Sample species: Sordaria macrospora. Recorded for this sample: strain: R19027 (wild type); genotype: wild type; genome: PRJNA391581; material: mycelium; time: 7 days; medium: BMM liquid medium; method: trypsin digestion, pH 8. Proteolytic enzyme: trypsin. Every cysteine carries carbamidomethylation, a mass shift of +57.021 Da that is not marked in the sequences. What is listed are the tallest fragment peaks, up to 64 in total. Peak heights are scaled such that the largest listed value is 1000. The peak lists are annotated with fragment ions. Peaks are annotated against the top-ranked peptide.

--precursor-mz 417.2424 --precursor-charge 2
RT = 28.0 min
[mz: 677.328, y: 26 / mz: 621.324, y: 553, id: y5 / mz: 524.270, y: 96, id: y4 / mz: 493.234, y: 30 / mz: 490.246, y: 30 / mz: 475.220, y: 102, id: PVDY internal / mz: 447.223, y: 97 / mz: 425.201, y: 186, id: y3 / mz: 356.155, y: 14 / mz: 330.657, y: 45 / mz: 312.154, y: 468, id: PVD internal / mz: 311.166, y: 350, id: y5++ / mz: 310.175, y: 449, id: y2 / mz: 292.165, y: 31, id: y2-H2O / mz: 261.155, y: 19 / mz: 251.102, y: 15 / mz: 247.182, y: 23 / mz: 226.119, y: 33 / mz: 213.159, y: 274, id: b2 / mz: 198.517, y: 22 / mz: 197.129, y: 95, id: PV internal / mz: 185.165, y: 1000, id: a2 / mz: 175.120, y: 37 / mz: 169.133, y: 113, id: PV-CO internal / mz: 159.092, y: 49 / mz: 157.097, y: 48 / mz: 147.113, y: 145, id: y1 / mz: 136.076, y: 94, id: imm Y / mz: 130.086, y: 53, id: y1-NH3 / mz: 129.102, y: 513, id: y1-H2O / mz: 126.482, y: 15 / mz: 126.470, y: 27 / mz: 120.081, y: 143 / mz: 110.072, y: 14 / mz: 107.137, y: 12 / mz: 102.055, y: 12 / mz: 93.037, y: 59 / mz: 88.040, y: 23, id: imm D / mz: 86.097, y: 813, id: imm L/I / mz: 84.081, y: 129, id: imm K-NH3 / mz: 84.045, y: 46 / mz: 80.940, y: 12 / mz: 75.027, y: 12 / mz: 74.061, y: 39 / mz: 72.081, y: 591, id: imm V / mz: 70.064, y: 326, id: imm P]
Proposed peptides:
1) VLPVDYK (high, 99%)
Modified residues: none | Precursor mass error: +0.9 ppm | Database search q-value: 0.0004 | Neutral mass: 832.470 Da | Order taken from the database: V1-L2